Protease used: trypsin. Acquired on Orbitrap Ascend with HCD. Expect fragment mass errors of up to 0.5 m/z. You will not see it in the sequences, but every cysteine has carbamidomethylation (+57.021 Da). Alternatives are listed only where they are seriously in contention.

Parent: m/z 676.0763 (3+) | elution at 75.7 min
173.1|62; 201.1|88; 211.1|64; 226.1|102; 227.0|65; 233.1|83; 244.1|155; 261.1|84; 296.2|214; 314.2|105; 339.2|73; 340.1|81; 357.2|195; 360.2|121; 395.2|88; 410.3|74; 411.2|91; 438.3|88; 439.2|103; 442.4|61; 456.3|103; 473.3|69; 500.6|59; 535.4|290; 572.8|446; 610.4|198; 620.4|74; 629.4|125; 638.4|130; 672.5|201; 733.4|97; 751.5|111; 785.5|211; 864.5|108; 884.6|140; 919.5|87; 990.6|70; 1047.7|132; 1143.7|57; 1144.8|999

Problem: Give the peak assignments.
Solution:
  535.4 y5
  672.5 y6
  785.5 y7
  884.6 y8
  1047.7 y9
  1144.8 y10
  572.8 y10++
  629.4 y11++
  244.1 b2
  357.2 b3
  456.3 b4
  620.4 y11-H2O++
  339.2 b3-H2O
  340.1 b3-NH3
  439.2 b4-NH3
  638.4 b6-H2O
  751.5 b7-H2O
  864.5 b8-H2O
  226.1 y2 or b2-H2O
  438.3 y4 or b4-H2O

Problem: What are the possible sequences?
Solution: QDLVISLLPYVLHPLVAK(+8.01) 0.99